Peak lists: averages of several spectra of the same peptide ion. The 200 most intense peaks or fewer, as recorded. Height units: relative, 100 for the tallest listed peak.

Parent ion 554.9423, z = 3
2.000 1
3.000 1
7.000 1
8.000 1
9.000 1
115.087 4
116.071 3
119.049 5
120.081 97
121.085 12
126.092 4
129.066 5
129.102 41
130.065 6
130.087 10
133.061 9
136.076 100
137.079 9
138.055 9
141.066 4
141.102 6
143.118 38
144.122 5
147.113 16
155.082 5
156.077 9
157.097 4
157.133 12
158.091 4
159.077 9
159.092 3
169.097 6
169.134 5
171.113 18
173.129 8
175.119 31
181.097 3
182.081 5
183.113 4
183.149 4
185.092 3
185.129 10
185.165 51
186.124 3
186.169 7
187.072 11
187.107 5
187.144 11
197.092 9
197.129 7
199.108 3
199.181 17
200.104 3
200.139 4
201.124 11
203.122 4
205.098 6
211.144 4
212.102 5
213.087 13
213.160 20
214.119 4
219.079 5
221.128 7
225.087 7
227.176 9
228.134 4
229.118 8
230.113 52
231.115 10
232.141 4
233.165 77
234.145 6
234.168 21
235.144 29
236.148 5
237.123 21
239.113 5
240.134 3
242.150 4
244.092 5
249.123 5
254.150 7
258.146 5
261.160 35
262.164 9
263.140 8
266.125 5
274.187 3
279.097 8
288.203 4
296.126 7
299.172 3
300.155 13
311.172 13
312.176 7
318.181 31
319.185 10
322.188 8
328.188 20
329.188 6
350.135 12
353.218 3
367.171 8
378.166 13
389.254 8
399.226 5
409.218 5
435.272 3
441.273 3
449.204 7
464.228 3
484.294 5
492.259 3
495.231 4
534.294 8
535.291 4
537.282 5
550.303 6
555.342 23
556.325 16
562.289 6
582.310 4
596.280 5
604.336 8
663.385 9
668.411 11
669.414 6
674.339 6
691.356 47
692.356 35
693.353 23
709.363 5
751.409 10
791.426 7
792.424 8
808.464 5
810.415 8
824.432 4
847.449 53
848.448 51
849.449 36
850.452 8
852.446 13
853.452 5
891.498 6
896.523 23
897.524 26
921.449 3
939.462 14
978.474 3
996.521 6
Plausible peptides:
* VYDALYQTITHGAPN | very high, 99%
Molecular formula: C75H111N19O24
Theoretical neutral mass: 1661.8049 Da
Interpreted peaks: 133.061 (y1); 230.113 (y2); 495.231 (y5); 596.280 (y6); 709.363 (y7); 810.415 (y8); 263.140 (b2); 378.166 (b3); 449.204 (b4); 562.289 (b5); 212.102 (y2-H2O); 213.087 (y2-NH3); 691.356 (y7-H2O); 921.449 (y9-NH3); 235.144 (a2); 534.294 (a5); 266.125 (internal HGA); 300.155 (internal DAL); 350.135 (internal YDA); 367.171 (internal THGA); 409.218 (internal ITHG); 136.076 (imm. Y); 137.079 (imm. Y M+1); 231.115 (y2 M+1); 236.148 (a2 M+1); 535.291 (a5 M+1); 692.356 (y7-H2O M+1); 693.353 (y7-H2O M+2)

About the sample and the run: In terms of species, the sample is from Escherichia coli. Fragment ions were generated by HCD.